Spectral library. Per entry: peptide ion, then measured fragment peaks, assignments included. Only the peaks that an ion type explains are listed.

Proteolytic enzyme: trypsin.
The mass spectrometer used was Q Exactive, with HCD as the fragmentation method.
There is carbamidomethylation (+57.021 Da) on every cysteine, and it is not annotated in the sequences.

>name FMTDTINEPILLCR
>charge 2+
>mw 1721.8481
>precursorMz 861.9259
peak_mz, int, ion
120.081, 31, immonium F
133.043, 68, immonium C(cam)
175.119, 15, y1
251.122, 53, a2
279.117, 27, b2
300.120, 14, int(TDT-H2O)
318.130, 15, int(TDT)
335.149, 22, y2
380.163, 10, b3
448.236, 20, y3
561.319, 18, y4
771.456, 100, y6
900.498, 28, y7
1014.542, 91, y8
1127.630, 29, y9
1228.675, 23, y10
1343.703, 17, y11
1444.752, 24, y12
$$$$
Probability correct: 90%

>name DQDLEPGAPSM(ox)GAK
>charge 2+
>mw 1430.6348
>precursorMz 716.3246
peak_mz, int, ion
147.113, 3, y1
201.124, 5, y2-NH3
227.067, 7, b2-NH3
229.118, 7, int(DL)
244.093, 25, b2
341.109, 2, b3-H2O
342.093, 11, b3-NH3
357.177, 2, int(QDL)
358.163, 5, int(DLE)
359.120, 66, b3
416.207, 5, y9++
444.209, 8, a4
455.175, 4, b4-NH3
472.205, 12, b4
542.294, 8, y6-CH4SO
573.252, 2, a5
583.238, 2, b5-H2O
584.226, 3, b5-NH3
601.248, 7, b5
606.292, 22, y6
670.352, 2, y8-CH4SO
677.332, 4, y7
734.351, 5, y8
767.405, 44, y9-CH4SO
813.394, 3, y9-H2O
831.404, 100, y9
896.453, 4, y10-CH4SO
942.435, 7, y10-H2O
960.447, 11, y10
1073.528, 5, y11
1124.555, 2, y12-CH4SO
1188.549, 4, y12
$$$$
Probability correct: 99%

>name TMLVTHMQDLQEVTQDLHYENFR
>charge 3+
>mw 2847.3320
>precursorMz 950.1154
peak_mz, int, ion
101.071, 40, immonium Q
110.072, 58, immonium H
120.081, 46, immonium F
136.076, 33, immonium Y
175.120, 45, y1
201.124, 30, int(VT)
205.101, 48, a2
233.095, 100, b2
346.178, 74, b3
433.204, 36, y6++
470.262, 47, int(LQEV)
565.275, 36, y4
661.816, 33, y10++
711.339, 32, y11++
728.333, 97, y5
814.394, 42, b7
865.397, 72, y6
944.449, 33, precursor-NH3+++
978.474, 44, y7
1017.982, 30, y16++
1057.486, 32, b9
1083.507, 38, y17++
1093.499, 40, y8
1152.031, 38, y18++
1170.552, 43, b10
1202.574, 56, y19++
1203.542, 31, y9-H2O
1221.564, 44, y9
1298.625, 28, b11
1322.615, 97, y10
1421.675, 32, y11
1427.658, 36, b12
$$$$
Probability correct: 99%

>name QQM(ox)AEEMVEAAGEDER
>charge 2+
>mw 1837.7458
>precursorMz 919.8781
peak_mz, int, ion
101.072, 7, a1
175.119, 23, y1
219.080, 7, int(M(ox)A)
239.114, 7, b2-H2O
240.098, 31, b2-NH3
257.124, 31, b2
304.162, 71, y2
348.124, 7, int(M(ox)AE)
387.133, 100, b3-NH3
404.162, 7, b3
419.190, 8, y3
458.170, 33, b4-NH3
587.214, 33, b5-NH3
605.253, 48, y5
676.288, 37, y6
715.272, 6, b6-H2O
716.256, 37, b6-NH3
747.329, 57, y7
847.299, 18, b7-NH3
876.370, 87, y8
910.876, 97, precursor-H2O++
975.441, 58, y9
1106.482, 65, y10
1217.506, 7, y11-H2O
1235.521, 62, y11
1364.571, 36, y12
1435.613, 37, y13
1518.638, 19, y14-CH4SO
1582.635, 14, y14
$$$$
Probability correct: 99%